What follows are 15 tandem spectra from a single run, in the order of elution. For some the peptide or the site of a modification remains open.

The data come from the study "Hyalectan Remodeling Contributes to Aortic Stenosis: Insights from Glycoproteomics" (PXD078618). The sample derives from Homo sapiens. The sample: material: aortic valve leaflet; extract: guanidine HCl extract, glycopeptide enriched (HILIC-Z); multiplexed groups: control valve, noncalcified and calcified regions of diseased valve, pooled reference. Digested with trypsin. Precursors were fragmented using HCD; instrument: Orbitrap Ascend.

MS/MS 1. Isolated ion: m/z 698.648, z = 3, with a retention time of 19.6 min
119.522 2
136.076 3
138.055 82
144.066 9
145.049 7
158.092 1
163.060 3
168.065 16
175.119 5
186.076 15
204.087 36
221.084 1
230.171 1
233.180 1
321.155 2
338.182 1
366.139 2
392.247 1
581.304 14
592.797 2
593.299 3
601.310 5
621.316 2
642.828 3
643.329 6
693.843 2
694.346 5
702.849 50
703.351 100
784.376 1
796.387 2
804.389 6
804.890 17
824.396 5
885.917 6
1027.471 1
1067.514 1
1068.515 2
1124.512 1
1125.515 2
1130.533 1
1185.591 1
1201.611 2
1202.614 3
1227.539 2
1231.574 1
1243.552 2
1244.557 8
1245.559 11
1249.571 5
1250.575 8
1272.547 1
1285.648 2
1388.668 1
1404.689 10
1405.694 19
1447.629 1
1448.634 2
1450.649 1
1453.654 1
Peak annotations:
ion	m/z
oxonium HexNAc fragment	138.055
Y1^2	702.849
oxonium HexNAc	204.087
oxonium HexNAc-2H2O	168.065
oxonium HexNAc-H2O	186.076
y5	581.304
Y1	1404.689
oxonium HexNAc fragment	144.066
Y2^2	804.389
y1	175.119
Y0^2	601.310
Y0 13C	1202.614
Imm-Y	136.076
y2-17	321.155
Y0	1201.611
b3	621.316
oxonium HexHexNAc	366.139
b1	392.247
y1-17	158.092
y2	338.182
Potential peptides:
1. [TMTpro]-SN[Glycan:HexNAc2Hex3]DSGVYR: 90%
Formula: C78[13C]7H137N15[15N]2O43 | Calculated mass: 2092.9232 Da | Stretches of unproven order: N2-D3, S4-V6

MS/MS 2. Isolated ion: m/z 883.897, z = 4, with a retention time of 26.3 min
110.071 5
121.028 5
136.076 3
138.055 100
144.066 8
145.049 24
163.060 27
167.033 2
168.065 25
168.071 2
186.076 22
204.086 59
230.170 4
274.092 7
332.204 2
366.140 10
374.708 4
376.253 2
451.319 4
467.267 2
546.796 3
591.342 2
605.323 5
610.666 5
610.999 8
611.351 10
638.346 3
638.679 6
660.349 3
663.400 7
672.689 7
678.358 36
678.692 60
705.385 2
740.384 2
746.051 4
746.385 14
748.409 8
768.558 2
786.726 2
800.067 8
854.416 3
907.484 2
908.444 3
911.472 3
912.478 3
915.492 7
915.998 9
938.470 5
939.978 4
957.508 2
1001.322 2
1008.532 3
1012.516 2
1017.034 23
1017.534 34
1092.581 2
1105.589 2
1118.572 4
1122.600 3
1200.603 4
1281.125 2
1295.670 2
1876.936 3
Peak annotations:
ion	m/z
oxonium HexNAc fragment	138.055
Y1^3 13C	678.692
oxonium HexNAc	204.086
Y1^3	678.358
Y1^2 13C	1017.534
oxonium HexNAc-2H2O	168.065
Y1^2	1017.034
oxonium HexNAc-H2O	186.076
y2	611.351
oxonium HexHexNAc	366.140
Y0^2 13C	915.998
oxonium HexNAc fragment	144.066
Y0^3 13C	610.999
y3	748.409
Y3^3	800.067
Y0^2	915.492
Y0^3	610.666
Imm-H	110.071
y1	451.319
Y2^3	746.051
y3^2	374.708
Y2^2	1118.572
y4 13C	912.478
y4	911.472
Imm-Y	136.076
y5	1012.516
b1	376.253
b3	591.342
b4	705.385
Potential peptides:
1. [TMTpro]-ASQN[Glycan:HexNAc2Hex8]ITYHC[Carbamidomethyl]K[TMTpro]: 90%
Formula: C131[13C]14H236N20[15N]4O73S | Calculated mass: 3531.5564 Da | Stretches of unproven order: S2-Q3

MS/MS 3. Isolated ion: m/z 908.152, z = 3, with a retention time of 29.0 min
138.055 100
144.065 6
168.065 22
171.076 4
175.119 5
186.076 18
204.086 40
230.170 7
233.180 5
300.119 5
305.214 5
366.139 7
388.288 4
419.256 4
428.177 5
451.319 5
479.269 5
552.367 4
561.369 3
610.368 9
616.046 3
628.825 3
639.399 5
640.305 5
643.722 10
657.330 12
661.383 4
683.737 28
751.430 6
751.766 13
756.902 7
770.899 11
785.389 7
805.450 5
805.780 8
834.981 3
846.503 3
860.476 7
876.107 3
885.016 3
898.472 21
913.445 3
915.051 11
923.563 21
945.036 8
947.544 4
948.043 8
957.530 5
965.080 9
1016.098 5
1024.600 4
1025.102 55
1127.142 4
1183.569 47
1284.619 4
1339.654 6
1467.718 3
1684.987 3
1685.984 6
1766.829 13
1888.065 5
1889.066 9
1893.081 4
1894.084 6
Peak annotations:
ion	m/z
oxonium HexNAc fragment	138.055
Y1^2	1025.102
oxonium HexNAc	204.086
Y1^3	683.737
oxonium HexNAc-2H2O	168.065
Y0^2	923.563
oxonium HexNAc-H2O	186.076
Y2^3 13C	751.766
Y3^3 13C	805.780
oxonium HexHexNAc	366.139
Y2^3	751.430
oxonium HexNAc fragment	144.065
y3	639.399
intact tag	305.214
Y3^3	805.450
y1	451.319
b1	419.256
y2	552.367
b3	661.383
Y0^3	616.046
Potential peptides:
1. [TMTpro]-NLEK[TMTpro]NSTK[TMTpro] with an N-glycan of about 876 Da, composition not settled: 90%

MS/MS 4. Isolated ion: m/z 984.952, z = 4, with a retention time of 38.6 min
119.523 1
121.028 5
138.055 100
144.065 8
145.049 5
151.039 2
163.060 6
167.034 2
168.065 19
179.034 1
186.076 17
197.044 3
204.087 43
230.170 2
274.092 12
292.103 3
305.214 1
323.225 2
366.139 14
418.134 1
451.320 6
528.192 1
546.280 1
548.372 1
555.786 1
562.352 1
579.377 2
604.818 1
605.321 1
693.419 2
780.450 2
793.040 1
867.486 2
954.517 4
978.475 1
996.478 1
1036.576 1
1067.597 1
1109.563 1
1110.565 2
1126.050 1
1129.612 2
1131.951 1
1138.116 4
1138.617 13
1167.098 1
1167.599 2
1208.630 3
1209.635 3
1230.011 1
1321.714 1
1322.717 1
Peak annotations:
ion	m/z
oxonium HexNAc fragment	138.055
oxonium HexNAc	204.087
oxonium HexNAc-2H2O	168.065
oxonium HexNAc-H2O	186.076
oxonium HexHexNAc	366.139
oxonium HexNAc fragment	144.065
y1	451.320
y6	954.517
Y1^2	1138.116
y5	867.486
y2	579.377
y4	780.450
y3	693.419
y2-17	562.352
y7	1067.597
Y0^2	1036.576
intact tag	305.214
oxonium Hex2HexNAc	528.192
Potential peptides:
1. [TMTpro]-SENASLVLSSSNQK[TMTpro] with an N-glycan of about 1865 Da, composition not settled: 90%

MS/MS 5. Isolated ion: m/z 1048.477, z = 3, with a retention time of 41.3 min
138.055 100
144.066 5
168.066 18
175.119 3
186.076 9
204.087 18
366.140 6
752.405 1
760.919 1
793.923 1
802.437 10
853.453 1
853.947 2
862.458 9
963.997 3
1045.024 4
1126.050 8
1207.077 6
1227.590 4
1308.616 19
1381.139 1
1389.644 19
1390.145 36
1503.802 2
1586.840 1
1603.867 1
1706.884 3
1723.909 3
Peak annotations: none made
Potential peptides: no confident match

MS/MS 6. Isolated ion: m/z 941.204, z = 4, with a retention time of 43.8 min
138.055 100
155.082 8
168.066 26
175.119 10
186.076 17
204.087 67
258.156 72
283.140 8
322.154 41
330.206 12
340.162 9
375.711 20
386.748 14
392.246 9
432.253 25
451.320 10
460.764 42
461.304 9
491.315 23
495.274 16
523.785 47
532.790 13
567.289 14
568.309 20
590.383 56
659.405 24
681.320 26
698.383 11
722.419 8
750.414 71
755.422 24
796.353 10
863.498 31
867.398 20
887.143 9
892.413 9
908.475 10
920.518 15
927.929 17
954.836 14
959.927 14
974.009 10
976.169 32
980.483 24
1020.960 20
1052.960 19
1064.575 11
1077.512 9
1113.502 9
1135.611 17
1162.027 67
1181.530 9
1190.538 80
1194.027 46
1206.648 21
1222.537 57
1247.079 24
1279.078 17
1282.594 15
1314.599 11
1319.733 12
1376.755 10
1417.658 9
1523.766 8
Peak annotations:
ion	m/z
oxonium HexNAc fragment	138.055
oxonium HexNAc	204.087
Y1^3	976.169
oxonium HexNAc-2H2O	168.066
b3	681.320
b7^2	755.422
b5	980.483
b4	867.398
oxonium HexNAc-H2O	186.076
y3	698.383
y1	451.320
Y0^3	908.475
Potential peptides:
1. [TMTpro]-TC[Carbamidomethyl]DWLPK[TMTpro]PNM[Oxidation]SASC[Carbamidomethyl]K[TMTpro], glycosylated (about 1038 Da of glycan, composition uncertain): 90%

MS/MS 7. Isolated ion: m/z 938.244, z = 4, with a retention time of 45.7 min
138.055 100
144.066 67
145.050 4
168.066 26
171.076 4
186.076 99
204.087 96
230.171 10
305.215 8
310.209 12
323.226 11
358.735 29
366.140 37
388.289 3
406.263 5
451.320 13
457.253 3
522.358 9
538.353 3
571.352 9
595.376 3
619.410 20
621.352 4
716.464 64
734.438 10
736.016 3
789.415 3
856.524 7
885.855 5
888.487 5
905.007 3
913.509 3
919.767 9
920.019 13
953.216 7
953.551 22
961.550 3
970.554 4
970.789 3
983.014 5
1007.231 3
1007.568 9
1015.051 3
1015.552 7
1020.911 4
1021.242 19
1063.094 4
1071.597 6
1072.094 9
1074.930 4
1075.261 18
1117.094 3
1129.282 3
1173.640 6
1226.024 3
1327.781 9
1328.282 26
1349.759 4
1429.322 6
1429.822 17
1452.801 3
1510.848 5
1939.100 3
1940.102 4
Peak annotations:
ion	m/z
oxonium HexNAc fragment	138.055
oxonium HexNAc-H2O	186.076
oxonium HexNAc	204.087
oxonium HexNAc fragment	144.066
y4	716.464
oxonium HexHexNAc	366.140
y4^2	358.735
Y0^2 13C	1328.282
oxonium HexNAc-2H2O	168.066
Y1^3 13C	953.551
y3	619.410
Y1^2 13C	1429.822
y1	451.320
y3^2	310.209
b4	734.438
Y0^2	1327.781
y2	522.358
intact tag	305.215
Y1^3	953.216
Y1^2	1429.322
b1	406.263
b15 13C	1940.102
b3	621.352
b15	1939.100
b14^2	913.509
Potential peptides:
1. [TMTpro]-TQSLPTRPPTFPPTIPPAK[TMTpro] and O-linked sugar of composition HexNAc3Hex3 (+1095.397 Da), position not fixed by the fragments: 90%

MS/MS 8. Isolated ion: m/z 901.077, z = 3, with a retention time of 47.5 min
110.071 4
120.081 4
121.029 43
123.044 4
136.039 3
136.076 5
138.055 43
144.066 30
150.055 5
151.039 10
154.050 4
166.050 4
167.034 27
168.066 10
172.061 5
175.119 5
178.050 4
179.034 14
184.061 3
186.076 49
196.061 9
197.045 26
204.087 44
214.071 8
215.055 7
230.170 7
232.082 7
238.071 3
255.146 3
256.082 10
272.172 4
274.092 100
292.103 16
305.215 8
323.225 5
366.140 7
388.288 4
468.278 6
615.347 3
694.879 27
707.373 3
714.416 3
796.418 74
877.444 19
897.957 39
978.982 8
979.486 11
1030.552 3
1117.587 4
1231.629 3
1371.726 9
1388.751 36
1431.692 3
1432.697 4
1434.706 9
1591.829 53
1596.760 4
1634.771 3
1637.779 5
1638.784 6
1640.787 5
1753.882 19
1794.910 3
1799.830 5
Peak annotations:
ion	m/z
oxonium NeuAc-H2O	274.092
Y1^2	796.418
Y1	1591.829
oxonium HexNAc-H2O	186.076
oxonium HexNAc	204.087
oxonium HexNAc fragment	138.055
Y0	1388.751
oxonium HexNAc fragment	144.066
Y0^2	694.879
oxonium NeuAc	292.103
oxonium HexNAc-2H2O	168.066
intact tag	305.215
oxonium HexHexNAc	366.140
b1	468.278
Imm-Y	136.076
y1	175.119
b7	1117.587
Imm-F	120.081
y2	272.172
b3	714.416
b2	615.347
y2-17	255.146
b6	1030.552
Potential peptides:
1. [TMTpro]-YFVTSQSPR plus O-linked sugar of composition HexNAc2Hex2NeuAc2 (+1312.455 Da), site not determined: 90%

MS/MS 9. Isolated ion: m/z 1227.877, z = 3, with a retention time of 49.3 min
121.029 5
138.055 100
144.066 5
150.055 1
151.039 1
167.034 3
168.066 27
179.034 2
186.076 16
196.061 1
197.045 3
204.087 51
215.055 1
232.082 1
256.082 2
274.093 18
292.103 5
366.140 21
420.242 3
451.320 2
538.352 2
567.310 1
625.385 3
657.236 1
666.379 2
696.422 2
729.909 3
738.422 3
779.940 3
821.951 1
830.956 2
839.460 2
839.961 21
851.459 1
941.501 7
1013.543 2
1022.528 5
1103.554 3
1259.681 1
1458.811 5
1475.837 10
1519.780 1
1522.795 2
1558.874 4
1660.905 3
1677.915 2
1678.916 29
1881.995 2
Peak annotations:
ion	m/z
oxonium HexNAc fragment	138.055
oxonium HexNAc	204.087
Y1	1678.916
oxonium HexNAc-2H2O	168.066
oxonium HexHexNAc	366.140
Y1^2	839.961
oxonium NeuAc-H2O	274.093
oxonium HexNAc-H2O	186.076
Y0	1475.837
Y2^2	941.501
oxonium NeuAc	292.103
Y3^2	1022.528
oxonium HexNAc fragment	144.066
Y0^2	738.422
b1	420.242
Y4^2	1103.554
y3	625.385
Y2	1881.995
b3	666.379
y2	538.352
y1	451.320
y4	696.422
b5	851.459
b2	567.310
oxonium HexHexNAcNeuAc	657.236
Potential peptides:
1. [TMTpro]-DFVN[Glycan:HexNAc4Hex5NeuAc2]ASSK[TMTpro] via the M+1 peak: 90%
Formula: C137[13C]14H244N18[15N]4O81 | Calculated mass: 3679.6001 Da | Stretches of unproven order: none

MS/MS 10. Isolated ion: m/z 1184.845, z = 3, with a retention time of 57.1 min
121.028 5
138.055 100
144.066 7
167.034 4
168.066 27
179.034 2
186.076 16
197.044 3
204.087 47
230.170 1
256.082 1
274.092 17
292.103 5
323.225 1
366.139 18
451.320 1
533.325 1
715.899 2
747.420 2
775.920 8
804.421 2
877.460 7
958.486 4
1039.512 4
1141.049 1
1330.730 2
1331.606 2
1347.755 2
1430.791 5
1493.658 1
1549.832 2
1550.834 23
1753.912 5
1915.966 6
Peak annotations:
ion	m/z
oxonium HexNAc fragment	138.055
oxonium HexNAc	204.087
oxonium HexNAc-2H2O	168.066
Y1	1550.834
oxonium HexHexNAc	366.139
oxonium NeuAc-H2O	274.092
oxonium HexNAc-H2O	186.076
Y1^2	775.920
oxonium HexNAc fragment	144.066
Y2^2	877.460
Y3	1915.966
oxonium NeuAc	292.103
Y2	1753.912
Y3^2	958.486
Y4^2	1039.512
Y0	1347.755
b4	747.420
b2	533.325
Potential peptides:
1. [TMTpro]-LDVDQALN[Glycan:HexNAc4Hex5NeuAc2]R: 90%
Formula: C135[13C]7H235N21[15N]2O80 | Calculated mass: 3551.5203 Da | Stretches of unproven order: L1-D2, V3-D4, Q5-R9

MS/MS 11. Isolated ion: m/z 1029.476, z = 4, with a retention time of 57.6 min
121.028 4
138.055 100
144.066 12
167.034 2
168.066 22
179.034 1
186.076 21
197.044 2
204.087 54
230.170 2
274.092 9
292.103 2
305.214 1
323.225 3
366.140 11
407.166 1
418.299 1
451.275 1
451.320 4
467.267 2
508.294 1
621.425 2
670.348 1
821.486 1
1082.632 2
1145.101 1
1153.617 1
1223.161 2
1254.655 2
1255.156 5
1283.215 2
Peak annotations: none made
Potential peptides: no confident match

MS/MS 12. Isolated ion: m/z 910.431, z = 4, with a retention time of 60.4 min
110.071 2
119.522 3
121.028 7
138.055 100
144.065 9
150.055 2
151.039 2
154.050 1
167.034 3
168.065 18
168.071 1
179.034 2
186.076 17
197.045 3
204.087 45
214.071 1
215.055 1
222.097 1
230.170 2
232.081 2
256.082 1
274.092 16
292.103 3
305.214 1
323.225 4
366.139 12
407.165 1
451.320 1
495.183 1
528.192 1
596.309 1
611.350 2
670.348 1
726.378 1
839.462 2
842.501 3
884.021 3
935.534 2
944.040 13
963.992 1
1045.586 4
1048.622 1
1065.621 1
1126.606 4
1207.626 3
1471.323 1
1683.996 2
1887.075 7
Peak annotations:
ion	m/z
oxonium HexNAc fragment	138.055
oxonium HexNAc	204.087
oxonium HexNAc-2H2O	168.065
oxonium HexNAc-H2O	186.076
oxonium NeuAc-H2O	274.092
Y1^2	944.040
oxonium HexHexNAc	366.139
oxonium HexNAc fragment	144.065
Y1	1887.075
Y2^2	1045.586
Y3^2	1126.606
oxonium NeuAc	292.103
Y4^2	1207.626
Y0^2	842.501
y2	611.350
Y0	1683.996
y4	839.462
y3	726.378
intact tag	305.214
y1	451.320
oxonium Hex2HexNAc	528.192
y6	1065.621
Potential peptides:
1. [TMTpro]-N[Glycan:HexNAc5Hex4NeuAc1]VTLILDC[Carbamidomethyl]K[TMTpro]: 90%
Formula: C137[13C]14H254N20[15N]4O74S | Calculated mass: 3637.6922 Da | Stretches of unproven order: N1-T3

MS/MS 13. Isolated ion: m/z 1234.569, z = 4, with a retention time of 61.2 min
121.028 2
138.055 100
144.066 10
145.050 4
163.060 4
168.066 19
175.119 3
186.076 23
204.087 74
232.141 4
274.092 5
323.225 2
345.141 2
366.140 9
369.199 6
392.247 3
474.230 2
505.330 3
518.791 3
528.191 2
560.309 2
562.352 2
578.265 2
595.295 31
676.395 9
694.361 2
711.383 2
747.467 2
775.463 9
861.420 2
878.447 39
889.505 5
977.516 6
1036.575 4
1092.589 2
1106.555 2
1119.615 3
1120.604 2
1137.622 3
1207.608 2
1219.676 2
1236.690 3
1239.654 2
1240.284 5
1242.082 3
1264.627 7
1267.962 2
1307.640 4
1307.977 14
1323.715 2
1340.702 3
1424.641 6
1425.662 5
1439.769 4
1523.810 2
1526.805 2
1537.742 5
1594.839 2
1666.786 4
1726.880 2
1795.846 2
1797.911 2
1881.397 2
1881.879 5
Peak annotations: none made
Potential peptides: no peptide assigned

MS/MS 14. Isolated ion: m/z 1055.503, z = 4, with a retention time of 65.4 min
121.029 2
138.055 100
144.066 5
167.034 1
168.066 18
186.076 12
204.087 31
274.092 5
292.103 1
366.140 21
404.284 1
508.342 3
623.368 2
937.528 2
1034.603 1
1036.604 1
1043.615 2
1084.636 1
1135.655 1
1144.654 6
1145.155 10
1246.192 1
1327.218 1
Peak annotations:
ion	m/z
oxonium HexNAc fragment	138.055
oxonium HexNAc	204.087
oxonium HexHexNAc	366.140
oxonium HexNAc-2H2O	168.066
oxonium HexNAc-H2O	186.076
Y1^2 13C	1145.155
Y1^2	1144.654
oxonium HexNAc fragment	144.066
y2	508.342
y3	623.368
y6	937.528
Y2^2	1246.192
y8	1135.655
b1	404.284
y7	1036.604
Y3^2	1327.218
Potential peptides:
1. [TMTpro]-VANLTFVVNSLDGK[TMTpro] carrying about 2134 Da of N-glycan of unsettled composition: 90%

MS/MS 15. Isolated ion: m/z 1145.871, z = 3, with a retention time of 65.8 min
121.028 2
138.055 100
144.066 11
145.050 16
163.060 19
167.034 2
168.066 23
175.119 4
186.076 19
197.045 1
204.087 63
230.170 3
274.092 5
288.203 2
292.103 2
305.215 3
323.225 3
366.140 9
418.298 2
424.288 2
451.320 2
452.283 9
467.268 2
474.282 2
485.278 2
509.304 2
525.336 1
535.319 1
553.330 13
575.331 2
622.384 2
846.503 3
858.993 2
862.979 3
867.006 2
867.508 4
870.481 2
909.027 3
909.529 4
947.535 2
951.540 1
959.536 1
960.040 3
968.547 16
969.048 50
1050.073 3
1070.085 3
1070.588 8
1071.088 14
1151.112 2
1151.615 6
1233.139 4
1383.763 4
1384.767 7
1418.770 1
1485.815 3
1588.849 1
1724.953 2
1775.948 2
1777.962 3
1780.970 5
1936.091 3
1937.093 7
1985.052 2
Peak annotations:
ion	m/z
oxonium HexNAc fragment	138.055
oxonium HexNAc	204.087
oxonium HexNAc-2H2O	168.066
oxonium HexNAc-H2O	186.076
Y1^2	968.547
b2	553.330
oxonium HexNAc fragment	144.066
oxonium HexHexNAc	366.140
b1	452.283
y1	175.119
b5	846.503
Y2^2	1070.085
intact tag	305.215
Y1	1936.091
a1	424.288
y4	575.331
y2	288.203
Y0^2	867.006
Y3^2	1151.112
y3	474.282
a3	622.384
y8-17^2	485.278
y7-17	870.481
b2-18	535.319
a2	525.336
Potential peptides:
1. [TMTpro]-FTPPVVNVTWLR carrying about 1703 Da of N-glycan of unsettled composition: 90%